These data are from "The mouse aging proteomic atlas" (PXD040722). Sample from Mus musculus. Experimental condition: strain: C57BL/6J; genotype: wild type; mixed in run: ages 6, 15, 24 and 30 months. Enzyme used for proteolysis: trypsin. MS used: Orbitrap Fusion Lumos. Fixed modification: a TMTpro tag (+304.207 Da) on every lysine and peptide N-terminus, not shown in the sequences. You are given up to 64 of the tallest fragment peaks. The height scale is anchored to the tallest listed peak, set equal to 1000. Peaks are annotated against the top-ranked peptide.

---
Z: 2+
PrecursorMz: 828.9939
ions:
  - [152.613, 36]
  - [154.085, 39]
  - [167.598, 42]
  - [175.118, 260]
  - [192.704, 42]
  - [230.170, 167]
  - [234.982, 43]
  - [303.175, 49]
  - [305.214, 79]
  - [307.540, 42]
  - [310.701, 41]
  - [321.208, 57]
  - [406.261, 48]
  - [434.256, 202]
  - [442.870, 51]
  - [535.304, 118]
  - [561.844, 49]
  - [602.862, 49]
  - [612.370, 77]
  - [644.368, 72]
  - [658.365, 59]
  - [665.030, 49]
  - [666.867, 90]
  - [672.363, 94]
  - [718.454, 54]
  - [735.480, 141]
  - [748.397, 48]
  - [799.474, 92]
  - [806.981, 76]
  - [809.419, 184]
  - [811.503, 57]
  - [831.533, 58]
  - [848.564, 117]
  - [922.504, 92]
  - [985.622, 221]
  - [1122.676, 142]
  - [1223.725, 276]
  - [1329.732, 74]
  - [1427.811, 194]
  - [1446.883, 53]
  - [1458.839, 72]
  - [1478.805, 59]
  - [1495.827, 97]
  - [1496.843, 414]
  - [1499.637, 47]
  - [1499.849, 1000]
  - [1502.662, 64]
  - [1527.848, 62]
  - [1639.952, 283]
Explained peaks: {"y1+": 175.118, "y2+": 303.175, "y3+": 735.480, "y4+": 848.564, "y5+": 985.622, "y6+": 1122.676, "y6++": 561.844, "y7+": 1223.725, "y7++": 612.370, "b1+": 434.256, "b2+": 535.304, "b3+": 672.363, "b4+": 809.419, "b5+": 922.504, "y3-NH3+": 718.454, "y4-NH3+": 831.533, "a1+": 406.261, "a3+": 644.368, "whole tag": 305.214}
Possible sequences:
#1 ETHHIKQR (prob. 99%)
Modifications: only the fixed ones
Formula: C60[13C]14H123N19[15N]4O19
Precursor mass error: +1.0 ppm
Share of listed intensity explained: 40%
Bond coverage: 7 of 7
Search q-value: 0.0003
Precursor neutral mass: 1655.973 Da